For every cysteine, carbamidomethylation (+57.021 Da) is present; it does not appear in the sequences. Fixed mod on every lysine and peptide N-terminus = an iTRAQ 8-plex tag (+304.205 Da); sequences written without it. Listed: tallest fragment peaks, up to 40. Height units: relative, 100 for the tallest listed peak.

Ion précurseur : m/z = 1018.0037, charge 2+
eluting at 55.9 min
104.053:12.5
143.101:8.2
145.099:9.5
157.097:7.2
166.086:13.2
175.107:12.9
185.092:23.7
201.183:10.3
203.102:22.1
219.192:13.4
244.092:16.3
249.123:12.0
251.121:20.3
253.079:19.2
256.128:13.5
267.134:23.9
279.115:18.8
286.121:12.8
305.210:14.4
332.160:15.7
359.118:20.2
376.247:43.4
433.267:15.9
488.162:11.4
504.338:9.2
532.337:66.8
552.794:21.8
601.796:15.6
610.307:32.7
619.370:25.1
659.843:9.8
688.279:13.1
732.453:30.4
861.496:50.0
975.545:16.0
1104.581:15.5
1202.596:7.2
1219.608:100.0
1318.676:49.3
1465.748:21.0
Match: AGVSLENEDVFMATTF - 0.99
Formula: C83[13C]7H139N20[15N]O30S | Error: +0.3 ppm | Protein: 10-formyltetrahydrofolate dehydrogenase (C7M84_014802, A0A3R7PD39) | Residues: 380-395 | Measured neutral mass: 2033.993 Da | Residues whose order the peaks leave open: M12-T14
Annotated peaks:
mz,ion
1219.61,b9
532.34,b3
861.50,b6
1318.68,b10
376.25,b1
732.45,b5
619.37,b4
267.13,y2
185.09,int TT-18
203.10,int TT
1465.75,b11
251.12,int FM-28
359.12,int NED
279.12,int FM
244.09,int EN
975.55,b7
433.27,b2
1104.58,b8
305.21,cleaved tag
166.09,y1
175.11,int TT-28
104.05,imm M
249.12,y2-18
488.16,int ENED
504.34,a3
157.10,int GV

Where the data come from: Sample source (organism): Penaeus vannamei. Recorded for this sample: material: hepatopancreas; treatment: white spot syndrome virus infection; time: 12 h post infection. Protease: trypsin. Spectra were acquired on Q Exactive HF.